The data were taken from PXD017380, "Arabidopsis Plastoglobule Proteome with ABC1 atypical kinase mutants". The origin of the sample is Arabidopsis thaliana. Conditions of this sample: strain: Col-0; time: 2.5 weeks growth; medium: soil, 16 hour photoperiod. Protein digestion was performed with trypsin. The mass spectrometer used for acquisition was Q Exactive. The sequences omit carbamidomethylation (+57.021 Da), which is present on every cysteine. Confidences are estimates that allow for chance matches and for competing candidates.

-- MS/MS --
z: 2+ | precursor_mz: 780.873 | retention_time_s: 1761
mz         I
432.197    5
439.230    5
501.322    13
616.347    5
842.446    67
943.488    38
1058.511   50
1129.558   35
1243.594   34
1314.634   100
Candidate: VM[+15.9949]ANADTPEDAIAAR (0.99)
Formula: C63H105N19O25S
Monoisotopic mass: 1559.7250 Da
Bond coverage: 8 of 14
Neutral mass: 1559.731 Da
Assigned peaks: 432.197: b_4, 439.230: b_5-CH4SO, 501.322: y_5, 616.347: y_6, 842.446: y_8, 943.488: y_9, 1058.511: y_10, 1129.558: y_11, 1243.594: y_12, 1314.634: y_13